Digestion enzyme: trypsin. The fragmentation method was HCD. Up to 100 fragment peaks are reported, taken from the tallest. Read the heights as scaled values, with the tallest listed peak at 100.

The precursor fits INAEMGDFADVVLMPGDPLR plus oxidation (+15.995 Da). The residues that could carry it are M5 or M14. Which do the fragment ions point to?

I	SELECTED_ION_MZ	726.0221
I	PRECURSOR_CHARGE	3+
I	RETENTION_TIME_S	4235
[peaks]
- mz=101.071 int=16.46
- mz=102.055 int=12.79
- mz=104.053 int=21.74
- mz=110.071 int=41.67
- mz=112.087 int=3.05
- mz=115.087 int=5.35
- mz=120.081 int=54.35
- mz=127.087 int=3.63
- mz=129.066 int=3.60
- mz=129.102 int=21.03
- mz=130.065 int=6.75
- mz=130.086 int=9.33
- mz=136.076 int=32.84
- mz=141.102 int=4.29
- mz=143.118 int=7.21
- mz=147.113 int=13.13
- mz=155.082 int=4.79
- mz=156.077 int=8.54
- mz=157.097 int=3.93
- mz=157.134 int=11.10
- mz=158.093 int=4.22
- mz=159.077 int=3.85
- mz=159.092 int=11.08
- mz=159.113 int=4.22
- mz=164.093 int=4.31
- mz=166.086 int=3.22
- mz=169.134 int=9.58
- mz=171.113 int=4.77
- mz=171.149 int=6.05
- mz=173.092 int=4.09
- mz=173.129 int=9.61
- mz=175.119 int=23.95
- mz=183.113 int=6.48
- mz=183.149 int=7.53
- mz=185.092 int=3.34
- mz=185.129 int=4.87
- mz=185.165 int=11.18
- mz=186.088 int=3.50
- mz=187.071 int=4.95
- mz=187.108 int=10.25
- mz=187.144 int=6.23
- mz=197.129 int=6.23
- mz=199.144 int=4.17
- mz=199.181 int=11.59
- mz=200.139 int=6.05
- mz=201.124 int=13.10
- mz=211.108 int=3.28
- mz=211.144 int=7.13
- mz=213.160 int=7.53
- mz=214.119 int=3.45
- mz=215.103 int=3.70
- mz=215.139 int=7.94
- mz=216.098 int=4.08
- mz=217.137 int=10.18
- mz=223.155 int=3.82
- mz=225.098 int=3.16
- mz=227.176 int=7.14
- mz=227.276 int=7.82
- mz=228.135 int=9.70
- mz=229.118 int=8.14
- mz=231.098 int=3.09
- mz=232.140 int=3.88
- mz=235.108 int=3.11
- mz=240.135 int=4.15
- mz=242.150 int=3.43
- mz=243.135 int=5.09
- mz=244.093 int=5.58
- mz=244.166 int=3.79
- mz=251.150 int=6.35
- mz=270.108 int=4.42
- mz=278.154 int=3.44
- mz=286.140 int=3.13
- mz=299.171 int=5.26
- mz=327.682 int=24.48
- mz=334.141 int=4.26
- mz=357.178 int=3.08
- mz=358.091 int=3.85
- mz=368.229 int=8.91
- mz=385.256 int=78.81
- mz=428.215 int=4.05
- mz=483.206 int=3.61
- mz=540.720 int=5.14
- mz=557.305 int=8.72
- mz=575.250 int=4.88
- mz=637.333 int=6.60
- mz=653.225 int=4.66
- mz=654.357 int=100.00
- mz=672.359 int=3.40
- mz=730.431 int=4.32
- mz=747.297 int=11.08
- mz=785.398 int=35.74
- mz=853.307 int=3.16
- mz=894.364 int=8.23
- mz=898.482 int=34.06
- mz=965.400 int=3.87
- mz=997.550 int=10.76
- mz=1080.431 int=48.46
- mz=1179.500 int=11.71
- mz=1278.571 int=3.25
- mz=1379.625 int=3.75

With the modification at M5, the peptide reads INAEM(ox)GDFADVVLMPGDPLR. Localization to M5 is in line with y(7)+ at 785.398, y(8)+ at 898.482 and b(10)+ at 1080.431; localization to M14 is not.

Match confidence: 99%
Fragment annotation: 102.055: imm. E, 104.053: imm. M, 112.087: imm. R-NH3, 120.081: imm. F, 127.087: internal PG-CO, 155.082: internal PG, 158.093: y(1)-NH3+, 159.077: internal AD-CO, 171.149: internal VV-CO, 175.119: y(1)+, 183.149: internal PL-CO, 185.165: internal VL-CO, 186.088: internal NA, 187.071: internal AD, 187.108: internal DV-CO, 199.144: internal VV, 200.139: a(2)+, 211.108: b(2)-NH3+, 211.144: internal PL, 213.160: internal VL, 215.103: internal DV, 228.135: b(2)+, 270.108: internal PGD, 286.140: internal ADV, 299.171: b(3)+, 327.682: y(6)++, 334.141: internal DFA, 368.229: y(3)-NH3+, 385.256: y(3)+, 428.215: b(4)+, 557.305: y(5)+, 575.250: b(5)+, 637.333: y(6)-NH3+, 654.357: y(6)+, 747.297: b(7)+, 785.398: y(7)+, 894.364: b(8)+, 898.482: y(8)+, 965.400: b(9)+, 997.550: y(9)+, 1080.431: b(10)+, 1179.500: b(11)+, 1278.571: b(12)+